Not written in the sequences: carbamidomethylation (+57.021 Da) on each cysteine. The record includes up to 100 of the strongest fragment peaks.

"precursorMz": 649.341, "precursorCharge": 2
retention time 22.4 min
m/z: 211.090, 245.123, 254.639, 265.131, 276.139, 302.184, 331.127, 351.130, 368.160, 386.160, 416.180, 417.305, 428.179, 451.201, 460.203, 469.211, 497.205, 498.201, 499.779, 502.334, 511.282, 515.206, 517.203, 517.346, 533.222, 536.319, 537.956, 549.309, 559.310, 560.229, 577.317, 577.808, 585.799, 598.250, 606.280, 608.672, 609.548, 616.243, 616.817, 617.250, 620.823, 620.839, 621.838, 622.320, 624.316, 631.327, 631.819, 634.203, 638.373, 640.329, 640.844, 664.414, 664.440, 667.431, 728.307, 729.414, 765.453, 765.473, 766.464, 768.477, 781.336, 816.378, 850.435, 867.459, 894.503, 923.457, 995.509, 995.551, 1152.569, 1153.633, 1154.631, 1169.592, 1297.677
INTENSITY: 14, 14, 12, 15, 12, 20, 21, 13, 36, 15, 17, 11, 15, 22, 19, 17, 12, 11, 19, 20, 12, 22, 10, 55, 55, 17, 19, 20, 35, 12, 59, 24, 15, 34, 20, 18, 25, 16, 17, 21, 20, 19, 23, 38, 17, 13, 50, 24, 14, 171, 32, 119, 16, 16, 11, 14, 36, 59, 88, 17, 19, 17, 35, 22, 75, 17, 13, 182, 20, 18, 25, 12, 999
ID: GSGTTETFTIRK
How sure: almost certain
Mods: none | Molecular formula: C55H92N16O20 | Monoisotopic mass: 1296.6674 Da | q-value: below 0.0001 | Protein match: Large ribosomal subunit protein bL19 (rplS, A5FHV5) | Species: Flavobacterium johnsoniae | Measured neutral mass: 1296.667 Da
Fragment assignments:
parent 1297.677
y8 995.551
parent-H2O²⁺ 640.329
y5 664.414
y7 894.503
y10²⁺ 577.317
y4 517.346
b6 533.222
y6 765.453
y10 13C 1154.631
b6-H2O 515.206
y11²⁺ 620.823
b8 781.336
y10 1153.633
b5-H2O 386.160

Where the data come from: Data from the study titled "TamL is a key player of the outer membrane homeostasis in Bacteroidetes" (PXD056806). Origin (species): Flavobacterium johnsoniae. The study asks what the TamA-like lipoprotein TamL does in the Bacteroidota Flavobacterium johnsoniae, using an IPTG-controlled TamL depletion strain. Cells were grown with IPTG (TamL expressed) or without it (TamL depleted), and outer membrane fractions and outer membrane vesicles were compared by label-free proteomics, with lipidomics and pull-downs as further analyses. Proteins were cut into peptides with trypsin. MS/MS acquired on timsTOF Pro.